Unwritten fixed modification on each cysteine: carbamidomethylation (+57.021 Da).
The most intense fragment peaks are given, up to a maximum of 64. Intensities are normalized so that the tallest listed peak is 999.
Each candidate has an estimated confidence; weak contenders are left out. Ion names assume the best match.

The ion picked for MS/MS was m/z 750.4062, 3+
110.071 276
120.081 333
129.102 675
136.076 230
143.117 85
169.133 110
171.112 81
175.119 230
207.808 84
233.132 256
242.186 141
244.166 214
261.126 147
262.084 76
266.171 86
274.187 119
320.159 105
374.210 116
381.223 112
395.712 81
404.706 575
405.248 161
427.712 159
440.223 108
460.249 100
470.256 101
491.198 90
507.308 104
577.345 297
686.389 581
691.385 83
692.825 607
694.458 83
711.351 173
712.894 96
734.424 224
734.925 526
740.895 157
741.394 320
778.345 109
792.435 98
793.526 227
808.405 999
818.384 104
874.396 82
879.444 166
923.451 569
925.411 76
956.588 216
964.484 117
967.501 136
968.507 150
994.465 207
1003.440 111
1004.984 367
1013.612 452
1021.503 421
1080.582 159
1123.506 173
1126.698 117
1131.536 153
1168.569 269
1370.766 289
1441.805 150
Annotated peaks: imm H (110.071), imm Y (136.076), y1 (175.119), y2 (274.187), int VYG (320.159), y8^2+ (404.706), y9^2+ (440.223), y4 (460.249), b9^2+ (507.308), b6 (694.458), y7 (711.351), b13-NH3^2+ (712.894), b7 (793.526), y8 (808.405), y9 (879.444), b8 (956.588), y10 (994.465), b9 (1013.612), y11 (1123.506), b10 (1126.698), b12 (1370.766), b13 (1441.805)
Sequence: IIRPLTVYGLEDAPGGHGEVR
Probability: 99%
Formula: C100H161N29O30 | Mass error: +0.2 ppm | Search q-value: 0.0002 | Source protein: Acyl-CoA dehydrogenase family member 10 (ACAD10, Q6JQN1) | Organism: Homo sapiens | Precursor neutral mass: 2248.197 Da

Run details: Sample from Homo sapiens. Recorded for this sample: material: right atrium biopsy; clinical group: mitral valve regurgitation; fraction: 5. Digested with trypsin. The mass spectrometer used was Q Exactive, with HCD as the fragmentation method.